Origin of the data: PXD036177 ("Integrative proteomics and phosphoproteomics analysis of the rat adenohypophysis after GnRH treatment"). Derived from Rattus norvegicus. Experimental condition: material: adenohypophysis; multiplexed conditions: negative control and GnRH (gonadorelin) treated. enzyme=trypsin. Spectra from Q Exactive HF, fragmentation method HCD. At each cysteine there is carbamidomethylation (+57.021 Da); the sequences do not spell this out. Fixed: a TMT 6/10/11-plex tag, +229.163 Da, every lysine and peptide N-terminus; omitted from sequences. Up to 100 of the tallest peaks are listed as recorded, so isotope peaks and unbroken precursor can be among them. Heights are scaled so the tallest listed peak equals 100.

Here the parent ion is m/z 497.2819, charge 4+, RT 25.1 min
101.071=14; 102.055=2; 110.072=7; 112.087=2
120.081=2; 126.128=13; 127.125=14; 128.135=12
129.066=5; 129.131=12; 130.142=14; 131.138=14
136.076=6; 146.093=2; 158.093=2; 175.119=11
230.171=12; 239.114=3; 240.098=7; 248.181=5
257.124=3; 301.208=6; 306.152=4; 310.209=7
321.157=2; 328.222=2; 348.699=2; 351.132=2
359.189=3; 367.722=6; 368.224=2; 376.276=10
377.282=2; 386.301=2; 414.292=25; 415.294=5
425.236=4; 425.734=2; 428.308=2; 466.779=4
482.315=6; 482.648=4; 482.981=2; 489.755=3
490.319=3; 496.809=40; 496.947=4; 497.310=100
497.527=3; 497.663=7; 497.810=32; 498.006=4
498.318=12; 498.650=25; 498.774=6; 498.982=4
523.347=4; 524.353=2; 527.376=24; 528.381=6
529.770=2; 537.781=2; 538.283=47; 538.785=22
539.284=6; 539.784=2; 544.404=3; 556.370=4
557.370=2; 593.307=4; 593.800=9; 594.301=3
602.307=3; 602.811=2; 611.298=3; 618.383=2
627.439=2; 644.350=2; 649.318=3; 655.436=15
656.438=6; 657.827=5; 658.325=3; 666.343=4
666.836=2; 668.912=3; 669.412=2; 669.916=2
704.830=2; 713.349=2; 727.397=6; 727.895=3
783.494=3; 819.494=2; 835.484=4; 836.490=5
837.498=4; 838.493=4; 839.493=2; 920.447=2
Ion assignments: 538.283 is y7²⁺, 414.292 is b2, 527.376 is b3, 538.785 is y7²⁺ iso1, 655.436 is b4, 131.138 is reporter, 127.125 is reporter, 130.142 is reporter, 101.071 is immonium Q, 126.128 is reporter, 128.135 is reporter, 230.171 is cleaved tag, 129.131 is reporter, 175.119 is y1, 593.800 is y8-NH3²⁺, 310.209 is y3²⁺, 539.284 is y7²⁺ iso2, 528.381 is b3 iso1, 656.438 is b4 iso1, 367.722 is y4²⁺, 301.208 is b1, 657.827 is y9-NH3²⁺, 415.294 is b2 iso1, 425.236 is y5²⁺, 666.343 is y9²⁺, 593.307 is y8-H2O²⁺, 594.301 is y8-NH3²⁺ iso1, 783.494 is b5, 489.755 is y6²⁺, 359.189 is y7³⁺, 602.307 is y8²⁺, 257.124 is QQ internal, 658.325 is y9-NH3²⁺ iso1, 368.224 is y4²⁺ iso1, 386.301 is a2, 158.093 is y1-NH3, 602.811 is y8²⁺ iso1, 529.770 is y7-NH3²⁺, 112.087 is immonium R-NH3, 102.055 is immonium E, 425.734 is y5²⁺ iso1, 627.439 is a4, 539.784 is y7²⁺ iso3
Proposed peptide: ALLQQQPEDDSKR
Estimated confidence: near certain, 99%
Calculated monoisotopic mass: 1985.0947 Da; Bond coverage: 11 of 12; Measured neutral mass: 1985.098 Da; Residues whose order the peaks leave open: S11-K12